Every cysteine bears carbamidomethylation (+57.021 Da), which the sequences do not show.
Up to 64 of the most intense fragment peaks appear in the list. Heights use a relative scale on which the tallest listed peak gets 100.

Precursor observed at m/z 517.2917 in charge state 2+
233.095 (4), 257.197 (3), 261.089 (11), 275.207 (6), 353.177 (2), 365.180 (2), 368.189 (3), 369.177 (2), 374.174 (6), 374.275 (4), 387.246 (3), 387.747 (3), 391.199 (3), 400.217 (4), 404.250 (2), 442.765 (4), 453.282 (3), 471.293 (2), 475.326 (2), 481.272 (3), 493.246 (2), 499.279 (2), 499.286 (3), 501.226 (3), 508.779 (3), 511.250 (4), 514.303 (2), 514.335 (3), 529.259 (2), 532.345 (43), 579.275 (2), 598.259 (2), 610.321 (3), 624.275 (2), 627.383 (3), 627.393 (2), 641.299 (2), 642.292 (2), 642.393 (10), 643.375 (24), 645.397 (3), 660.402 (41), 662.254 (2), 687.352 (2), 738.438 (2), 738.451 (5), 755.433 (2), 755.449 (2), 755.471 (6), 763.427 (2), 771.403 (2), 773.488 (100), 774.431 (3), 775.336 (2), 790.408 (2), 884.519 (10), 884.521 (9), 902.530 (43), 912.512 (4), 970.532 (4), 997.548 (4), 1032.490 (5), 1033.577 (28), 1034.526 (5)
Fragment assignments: 275.207 = y2 +KK; 374.275 = y3 +V; 475.326 = y4 +T; 532.345 = y5 +G; 660.402 = y6 +Q; 773.488 = y7 +L; 387.246 = y7^2+; 902.530 = y8 +E; 261.089 = b2 +ME; 374.174 = b3 +L; 257.197 = y2-18; 514.335 = y5-18; 642.393 = y6-18; 643.375 = y6-17; 755.471 = y7-18; 884.521 = y8-18; 442.765 = y8-18^2+; 642.292 = b6-18; 233.095 = a2; 508.779 = parent-17^2+; 400.217 = int(LQGT)
Peptide matches: {"MELQGTVKK": "99%"}
Modified residues: none
Formula: C44H80N12O14S
Calculated monoisotopic mass: 1032.5638 Da
Precursor error: +4.9 ppm
Explained intensity: 70%
Precursor neutral mass: 1032.569 Da

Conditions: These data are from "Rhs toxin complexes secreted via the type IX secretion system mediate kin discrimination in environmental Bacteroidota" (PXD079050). Sample species: Chryseobacterium nematophagum. Conditions of this sample: material: culture supernatant (secreted proteins); time: overnight culture; extract: TCA precipitation. Peptides were produced with trypsin as the protease. Acquisition instrument: timsTOF HT.